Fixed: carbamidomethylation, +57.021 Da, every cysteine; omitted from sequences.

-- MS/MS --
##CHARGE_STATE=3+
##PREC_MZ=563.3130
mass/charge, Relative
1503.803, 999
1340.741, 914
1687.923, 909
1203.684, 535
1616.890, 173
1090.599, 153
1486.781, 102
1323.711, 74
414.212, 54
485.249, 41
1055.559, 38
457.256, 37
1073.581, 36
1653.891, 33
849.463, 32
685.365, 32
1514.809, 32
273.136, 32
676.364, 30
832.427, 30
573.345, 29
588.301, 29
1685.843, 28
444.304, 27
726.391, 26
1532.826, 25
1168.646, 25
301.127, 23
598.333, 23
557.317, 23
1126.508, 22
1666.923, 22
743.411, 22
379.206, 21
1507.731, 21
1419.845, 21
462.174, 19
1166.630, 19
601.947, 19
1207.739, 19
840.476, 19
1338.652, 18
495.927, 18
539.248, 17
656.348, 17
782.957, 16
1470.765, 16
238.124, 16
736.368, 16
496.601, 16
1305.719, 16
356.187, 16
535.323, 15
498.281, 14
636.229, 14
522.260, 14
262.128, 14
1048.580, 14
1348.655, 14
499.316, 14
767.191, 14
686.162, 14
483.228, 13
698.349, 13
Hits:
#1 AIYHLQLFEELRR	0.99
Mods: none
Share of listed intensity explained: 84%
Backbone bonds with an ion: 9 of 12
Protein's organism: Mus musculus
Peaks accounted for: 1503.803 [y11], 1340.741 [y10], 1687.923 [precursor], 1203.684 [y9], 1616.890 [y12], 1090.599 [y8], 1486.781 [y11-NH3], 1323.711 [y10-NH3], 414.212 [int(IYH)], 485.249 [b4], 457.256 [a4], 1073.581 [y8-NH3], 849.463 [y6], 685.365 [y5-NH3], 273.136 [int(YH-CO)], 832.427 [y6-NH3], 573.345 [y4], 444.304 [y3], 726.391 [b6], 301.127 [int(YH)], 598.333 [b5], 379.206 [int(HLQ)]

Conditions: Sample: Mus musculus. Sample conditions: treatment: proximity-dependent biotinylation of Lima1 interactors; extract: anti-biotin antibody enrichment of biotinylated peptides. Peptides were generated by digestion with trypsin. The mass spectrometer was timsTOF Pro. Multiply charged fragments may be listed at their singly charged m/z, since the data were charge-deconvoluted.